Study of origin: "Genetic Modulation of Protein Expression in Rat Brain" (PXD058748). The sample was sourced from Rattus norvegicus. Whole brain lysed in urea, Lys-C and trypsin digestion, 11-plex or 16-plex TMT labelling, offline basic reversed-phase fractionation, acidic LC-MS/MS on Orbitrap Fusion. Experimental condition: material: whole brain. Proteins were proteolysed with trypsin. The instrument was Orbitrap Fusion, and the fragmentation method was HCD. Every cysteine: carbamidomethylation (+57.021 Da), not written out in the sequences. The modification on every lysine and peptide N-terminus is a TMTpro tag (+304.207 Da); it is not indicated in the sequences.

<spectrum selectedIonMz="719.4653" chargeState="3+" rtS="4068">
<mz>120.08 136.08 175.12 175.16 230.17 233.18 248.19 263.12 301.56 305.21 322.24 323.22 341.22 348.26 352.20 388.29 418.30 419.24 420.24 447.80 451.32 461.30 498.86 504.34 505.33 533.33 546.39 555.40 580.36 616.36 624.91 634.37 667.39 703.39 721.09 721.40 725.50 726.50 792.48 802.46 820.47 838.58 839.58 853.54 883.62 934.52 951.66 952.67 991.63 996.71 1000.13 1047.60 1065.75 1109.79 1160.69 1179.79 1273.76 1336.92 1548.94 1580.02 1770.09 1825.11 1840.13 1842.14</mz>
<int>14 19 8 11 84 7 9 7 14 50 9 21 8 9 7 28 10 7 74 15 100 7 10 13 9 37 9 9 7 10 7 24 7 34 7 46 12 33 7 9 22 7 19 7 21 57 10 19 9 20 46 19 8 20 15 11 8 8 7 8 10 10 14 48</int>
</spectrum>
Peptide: DLTSVNILLKK 0.99
Precursor error: -1.0 ppm
Observed mass: 2155.374 Da
Fragment ions:
m/z 305.21: intact tag
m/z 341.22: internal NIL
m/z 420.24: b1
m/z 451.32: y1
m/z 498.86: y3 2+
m/z 505.33: a2
m/z 533.33: b2
m/z 546.39: internal LK
m/z 555.40: y4 2+
m/z 616.36: b3-H2O
m/z 634.37: b3
m/z 703.39: b4-H2O
m/z 721.40: b4
m/z 792.48: a5
m/z 802.46: b5-H2O
m/z 820.47: b5
m/z 853.54: b10 2+
m/z 883.62: y2
m/z 934.52: b6
m/z 996.71: y3
m/z 1047.60: b7
m/z 1109.79: y4
m/z 1160.69: b8
m/z 1273.76: b9
m/z 1336.92: y6